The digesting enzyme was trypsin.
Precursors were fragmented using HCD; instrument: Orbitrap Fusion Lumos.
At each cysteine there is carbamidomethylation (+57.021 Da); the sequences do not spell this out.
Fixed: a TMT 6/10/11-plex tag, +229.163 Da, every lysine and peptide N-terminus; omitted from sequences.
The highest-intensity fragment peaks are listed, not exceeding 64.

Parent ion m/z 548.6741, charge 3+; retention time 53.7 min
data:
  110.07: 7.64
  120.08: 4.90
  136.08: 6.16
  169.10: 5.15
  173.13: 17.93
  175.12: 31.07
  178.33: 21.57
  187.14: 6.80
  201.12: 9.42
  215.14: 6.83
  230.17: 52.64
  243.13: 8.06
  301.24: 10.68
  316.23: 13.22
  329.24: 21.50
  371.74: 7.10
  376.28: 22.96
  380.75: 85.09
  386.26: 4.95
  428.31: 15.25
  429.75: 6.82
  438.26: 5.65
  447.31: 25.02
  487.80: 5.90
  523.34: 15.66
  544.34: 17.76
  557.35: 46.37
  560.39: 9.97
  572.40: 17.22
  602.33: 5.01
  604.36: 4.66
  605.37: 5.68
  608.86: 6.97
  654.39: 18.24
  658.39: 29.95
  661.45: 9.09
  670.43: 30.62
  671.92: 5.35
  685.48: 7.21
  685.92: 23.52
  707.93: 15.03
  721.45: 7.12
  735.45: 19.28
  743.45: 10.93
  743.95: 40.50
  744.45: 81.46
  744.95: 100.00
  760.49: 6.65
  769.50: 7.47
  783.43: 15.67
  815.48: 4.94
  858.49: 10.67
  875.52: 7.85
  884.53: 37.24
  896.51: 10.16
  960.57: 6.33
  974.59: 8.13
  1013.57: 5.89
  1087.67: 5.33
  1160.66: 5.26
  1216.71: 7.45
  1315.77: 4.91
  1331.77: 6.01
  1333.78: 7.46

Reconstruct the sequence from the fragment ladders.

Precursor (3+) at m/z 548.6741: neutral mass 1643.000 Da.

y-ion series, C-terminus onward, starting at 19.018 (water plus a proton):
y1 175.12: +156.10 = R
y ion 760.49: +585.37 = a gap (residues unknown)
y ion 875.52: +115.03 = D
y ion 974.59: +99.07 = V
y ion 1087.67: +113.08 = L/I
y ion 1216.71: +129.04 = E
y ion 1315.77: +99.06 = V
Gap between the last y ion and the whole peptide (MH+): 328.24 = V with the terminal +229.16

b ions read from the N-terminal end; the starting point is a proton (1.007):
b1 329.24: +328.23 = V with the terminal +229.16
b2 428.31: +99.07 = V
b3 557.35: +129.04 = E
b4 670.43: +113.08 = L/I
b5 769.50: +99.07 = V
b6 884.53: +115.03 = D
b7 1013.57: +129.04 = E
From the end of the b ladder to the whole peptide (MH+, less water): 612.43 = a gap (residues unknown)

Given the precursor mass, the b ion at 1013.57 and the y ion at 175.12 break bonds that are 456.33 apart: maybe K(+229.16) + V; order not shown

Result: VVELVDE<456.33>R, incomplete where a mass is shown. L is written for L/I.

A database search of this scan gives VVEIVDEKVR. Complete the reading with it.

K(+229.16)V weighs 456.326, for the gap of 456.33.
Total: 1643.002 Da calculated, 1643.000 Da from the precursor.

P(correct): 99%
Labelled peaks:
m/z 175.12: y1
m/z 316.23: y3++
m/z 760.49: y4
m/z 380.75: y4++
m/z 875.52: y5
m/z 438.26: y5++
m/z 974.59: y6
m/z 487.80: y6++
m/z 1087.67: y7
m/z 544.34: y7++
m/z 1216.71: y8
m/z 608.86: y8++
m/z 1315.77: y9
m/z 658.39: y9++
m/z 329.24: b1
m/z 428.31: b2
m/z 557.35: b3
m/z 670.43: b4
m/z 769.50: b5
m/z 884.53: b6
m/z 1013.57: b7
m/z 685.92: b8++
m/z 371.74: y4-H2O++
m/z 858.49: y5-NH3
m/z 429.75: y5-NH3++
m/z 301.24: a1
m/z 215.14: internal-EI-CO
m/z 243.13: internal-EI
m/z 602.33: internal-DEK
m/z 230.17: cleaved tag